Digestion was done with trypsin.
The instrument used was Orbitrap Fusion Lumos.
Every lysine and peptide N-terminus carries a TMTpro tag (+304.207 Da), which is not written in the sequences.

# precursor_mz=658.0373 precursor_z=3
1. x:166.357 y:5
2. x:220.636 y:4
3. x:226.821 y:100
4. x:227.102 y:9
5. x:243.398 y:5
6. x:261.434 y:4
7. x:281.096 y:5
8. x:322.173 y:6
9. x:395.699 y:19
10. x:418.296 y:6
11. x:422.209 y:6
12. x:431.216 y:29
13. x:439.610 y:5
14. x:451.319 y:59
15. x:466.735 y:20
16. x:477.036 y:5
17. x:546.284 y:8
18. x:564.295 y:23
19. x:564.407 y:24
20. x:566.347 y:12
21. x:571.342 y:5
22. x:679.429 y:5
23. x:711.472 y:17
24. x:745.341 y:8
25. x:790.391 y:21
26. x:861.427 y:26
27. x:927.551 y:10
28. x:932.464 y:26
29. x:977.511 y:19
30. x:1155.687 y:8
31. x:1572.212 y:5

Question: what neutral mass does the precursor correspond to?
1971.090 Da [(m/z − 1.00728) × 3].

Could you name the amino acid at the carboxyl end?
Lysine [K].

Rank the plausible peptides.
DGSPEAALSEFIK
P(correct): 0.90

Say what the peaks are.
int. PE at 227.102 | y1 at 451.319 | b3-18 at 546.284 | b3 at 564.295 | y2 at 564.407 | y3 at 711.472 | b5 at 790.391 | b6 at 861.427 | y5 at 927.551 | b7 at 932.464

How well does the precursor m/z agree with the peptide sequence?
Calculated m/z 658.0343 implies an error of +4.6 ppm.

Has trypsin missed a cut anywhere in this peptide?
The peptide contains none.